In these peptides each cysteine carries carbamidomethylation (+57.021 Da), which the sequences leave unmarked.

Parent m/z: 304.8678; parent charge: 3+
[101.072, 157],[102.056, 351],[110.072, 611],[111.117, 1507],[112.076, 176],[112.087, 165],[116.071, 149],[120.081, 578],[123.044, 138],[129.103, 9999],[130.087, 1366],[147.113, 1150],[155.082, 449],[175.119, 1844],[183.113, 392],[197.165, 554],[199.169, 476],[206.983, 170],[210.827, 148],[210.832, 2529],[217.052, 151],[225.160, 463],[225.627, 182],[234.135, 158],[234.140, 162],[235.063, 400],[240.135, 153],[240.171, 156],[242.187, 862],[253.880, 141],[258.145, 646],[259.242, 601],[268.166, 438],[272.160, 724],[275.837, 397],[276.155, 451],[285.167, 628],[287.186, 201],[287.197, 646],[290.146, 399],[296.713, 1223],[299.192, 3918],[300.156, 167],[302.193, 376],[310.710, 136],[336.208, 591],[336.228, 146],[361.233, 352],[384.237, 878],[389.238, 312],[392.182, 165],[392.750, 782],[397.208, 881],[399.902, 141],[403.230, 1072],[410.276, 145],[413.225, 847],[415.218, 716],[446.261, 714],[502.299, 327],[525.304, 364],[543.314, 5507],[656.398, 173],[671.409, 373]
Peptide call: KLKPGLEK [near certain]
Mods: none
Elemental formula: C42H77N11O11
Precursor mass error: +1.3 ppm
Intensity explained: 61%
Bond coverage: 7 of 7
Observed mass: 911.582 Da
Identified fragments: 129.103 = y1-H2O | 543.314 = y5 | 299.192 = precursor-NH3^3 | 130.087 = y1-NH3 | 147.113 = y1 | 397.208 = int PGLE | 384.237 = y7-NH3^2 | 242.187 = b2 | 392.750 = y7^2 | 272.160 = y5^2 | 446.261 = y4 | 258.145 = y2-H2O | 336.208 = y6^2 | 225.160 = b2-NH3 | 276.155 = y2 | 268.166 = int PGL | 671.409 = y6 | 525.304 = y5-H2O | 102.056 = immonium E | 389.238 = y3 | 300.156 = int GLE | 310.710 = b6-NH3^2

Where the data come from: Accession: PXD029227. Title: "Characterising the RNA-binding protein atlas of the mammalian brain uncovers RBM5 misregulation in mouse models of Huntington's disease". This one is from Mus musculus. Recorded for this sample: material: brain hemisphere dissociated cells; genotype: wild type (R6/2 littermate); treatment: UV cross-linked (254 nm); extract: oligo(dT) pull-down of RNA-bound peptides; method: Q Exactive HF, C18 nanoLC, DDA. The peptides result from digestion with trypsin. Fragmentation mode: HCD.